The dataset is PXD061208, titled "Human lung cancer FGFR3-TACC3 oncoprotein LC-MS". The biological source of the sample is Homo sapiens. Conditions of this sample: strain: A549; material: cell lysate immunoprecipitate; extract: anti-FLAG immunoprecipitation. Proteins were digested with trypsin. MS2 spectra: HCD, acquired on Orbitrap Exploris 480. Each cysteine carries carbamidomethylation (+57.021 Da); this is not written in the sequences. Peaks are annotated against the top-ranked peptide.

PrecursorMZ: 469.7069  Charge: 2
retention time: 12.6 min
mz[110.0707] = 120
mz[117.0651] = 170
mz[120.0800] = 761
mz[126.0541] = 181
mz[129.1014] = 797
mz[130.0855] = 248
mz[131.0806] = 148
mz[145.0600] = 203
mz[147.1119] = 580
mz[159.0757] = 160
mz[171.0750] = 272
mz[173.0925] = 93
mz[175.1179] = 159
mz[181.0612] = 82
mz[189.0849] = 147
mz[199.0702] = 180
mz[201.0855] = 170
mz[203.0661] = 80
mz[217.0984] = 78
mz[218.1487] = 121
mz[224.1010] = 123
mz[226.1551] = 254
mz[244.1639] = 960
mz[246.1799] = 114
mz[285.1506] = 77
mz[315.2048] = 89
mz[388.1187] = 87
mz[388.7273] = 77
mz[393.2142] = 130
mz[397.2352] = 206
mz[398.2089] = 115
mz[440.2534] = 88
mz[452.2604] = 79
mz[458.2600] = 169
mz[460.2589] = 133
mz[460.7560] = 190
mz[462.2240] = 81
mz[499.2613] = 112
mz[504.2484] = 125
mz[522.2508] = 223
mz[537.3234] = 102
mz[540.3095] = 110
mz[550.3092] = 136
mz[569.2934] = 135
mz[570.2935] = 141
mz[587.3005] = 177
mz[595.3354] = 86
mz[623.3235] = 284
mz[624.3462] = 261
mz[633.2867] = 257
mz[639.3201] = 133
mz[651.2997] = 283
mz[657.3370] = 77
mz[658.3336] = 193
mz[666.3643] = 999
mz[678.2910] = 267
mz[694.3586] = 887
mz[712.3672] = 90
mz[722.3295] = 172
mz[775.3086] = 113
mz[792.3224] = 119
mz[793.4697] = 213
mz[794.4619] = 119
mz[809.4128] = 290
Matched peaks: y1 at 147.1119, y2 at 246.1799, y3 at 393.2142, y4 at 522.2508, y5 at 651.2997, y6 at 722.3295, y1-H2O at 129.1014, y1-NH3 at 130.0855, y4-CH4SO at 458.2600, y4-H2O at 504.2484, y5-CH4SO at 587.3005, y5-H2O at 633.2867, y6-CH4SO at 658.3336, b2-H2O at 199.0702, a2 at 189.0849
Possible peptides:
- ESAEEM(ox)VK, near certain
Modifications: oxidation on M6
Formula: C37H63N9O17S
Calculated monoisotopic mass: 937.4063 Da
Intensity explained: 27%
Bonds covered: 6 of 7
Species: Homo sapiens
Precursor neutral mass: 937.399 Da